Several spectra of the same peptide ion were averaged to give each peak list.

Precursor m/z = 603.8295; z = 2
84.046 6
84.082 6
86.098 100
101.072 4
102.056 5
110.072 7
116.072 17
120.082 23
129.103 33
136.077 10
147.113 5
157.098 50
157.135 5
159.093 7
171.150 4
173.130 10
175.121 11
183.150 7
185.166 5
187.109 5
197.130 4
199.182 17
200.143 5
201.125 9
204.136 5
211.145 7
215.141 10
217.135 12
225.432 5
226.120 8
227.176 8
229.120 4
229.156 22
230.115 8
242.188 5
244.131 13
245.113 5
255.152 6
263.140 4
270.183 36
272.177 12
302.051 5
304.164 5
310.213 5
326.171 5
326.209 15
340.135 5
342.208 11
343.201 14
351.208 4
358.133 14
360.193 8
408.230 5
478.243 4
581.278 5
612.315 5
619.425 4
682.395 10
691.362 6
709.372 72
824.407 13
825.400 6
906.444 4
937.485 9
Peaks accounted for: 147.11 is y1 +K | 204.14 is y2 +G | 351.21 is y3 +F | 408.23 is y4 +G | 612.32 is y6 +GF | 709.37 is y7 +P | 824.41 is y8 +D | 937.49 is y9 +L | 157.10 is b1 +[+43.0058]-L | 270.18 is b2 +L | 187.11 is y2-NH3 | 129.10 is a1 | 242.19 is a2 | 199.18 is int. LL-CO | 201.13 is int. LD-CO | 227.18 is int. LL | 229.12 is int. LD | 326.17 is int. LDP | 342.21 is int. LLD | 84.08 is immonium K-NH3 | 86.10 is immonium L/I | 120.08 is immonium F | 825.40 is y8 iso1
Top hit: [+43.0058]-LLLDPGFGFGK, probability 99%
Mods: carbamylation on the N-terminus
Intensity explained: 57%
Species: Escherichia coli

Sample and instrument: The specimen is from Escherichia coli. Ions fragmented via HCD.